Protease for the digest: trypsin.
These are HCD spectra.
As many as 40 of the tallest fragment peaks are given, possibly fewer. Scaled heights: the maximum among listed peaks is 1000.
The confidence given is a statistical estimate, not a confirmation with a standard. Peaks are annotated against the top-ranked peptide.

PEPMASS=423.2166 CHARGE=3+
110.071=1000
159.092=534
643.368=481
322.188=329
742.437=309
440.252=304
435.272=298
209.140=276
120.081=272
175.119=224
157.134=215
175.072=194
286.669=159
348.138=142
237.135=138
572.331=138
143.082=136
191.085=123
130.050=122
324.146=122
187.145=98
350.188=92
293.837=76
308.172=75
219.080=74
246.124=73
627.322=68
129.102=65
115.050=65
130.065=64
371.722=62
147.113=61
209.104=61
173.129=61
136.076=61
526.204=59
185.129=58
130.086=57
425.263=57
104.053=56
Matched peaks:
imm(H): 110.071
imm(F): 120.081
imm(W): 159.092
a2: 175.072
y1: 175.119
int(AH): 209.104
int(HV-28): 209.140
int(HV): 237.135
y4^2: 286.669
y7^3: 293.837
int(HVA): 308.172
y2: 322.188
int(WH): 324.146
y6^2: 371.722
y3: 435.272
y7^2: 440.252
b4: 526.204
y4: 572.331
y5: 643.368
y6: 742.437
Sequence: DSWHVAHIFR (99%)
Modified residues: none
Molecular formula: C59H82N18O14
Mass error: +1.7 ppm
Matched intensity: 75%
Bonds covered: 7 of 9
Precursor neutral mass: 1266.628 Da